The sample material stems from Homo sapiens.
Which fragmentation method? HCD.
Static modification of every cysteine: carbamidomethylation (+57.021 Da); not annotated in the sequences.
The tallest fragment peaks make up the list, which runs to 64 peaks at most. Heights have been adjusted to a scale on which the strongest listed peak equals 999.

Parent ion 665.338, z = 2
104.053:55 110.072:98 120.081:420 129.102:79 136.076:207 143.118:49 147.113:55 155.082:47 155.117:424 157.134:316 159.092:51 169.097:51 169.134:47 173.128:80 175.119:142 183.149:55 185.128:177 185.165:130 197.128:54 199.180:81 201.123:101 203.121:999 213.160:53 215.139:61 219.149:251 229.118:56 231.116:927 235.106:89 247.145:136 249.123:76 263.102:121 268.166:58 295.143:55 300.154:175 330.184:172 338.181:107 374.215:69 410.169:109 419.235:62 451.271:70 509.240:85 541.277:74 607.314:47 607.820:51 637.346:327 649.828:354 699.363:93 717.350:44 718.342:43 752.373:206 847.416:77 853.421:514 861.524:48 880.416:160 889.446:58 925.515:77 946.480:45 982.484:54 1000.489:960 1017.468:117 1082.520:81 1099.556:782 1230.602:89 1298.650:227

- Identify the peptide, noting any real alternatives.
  {"VMVFTDWIYR": "firm"}

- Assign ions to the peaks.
  203.121 a2 | 1000.489 y7 | 231.116 b2 | 1099.556 y8 | 853.421 y6 | 120.081 imm(F) | 637.346 y4 | 219.149 int(VF-CO) | 136.076 imm(Y) | 752.373 y5 | 330.184 b3 | 175.119 y1 | 247.145 int(VF) | 338.181 y2 | 1230.602 y9 | 249.123 int(FT) | 541.277 y8-H2O++ | 451.271 y3 | 104.053 imm(M) | 982.484 y7-H2O | 159.092 imm(W)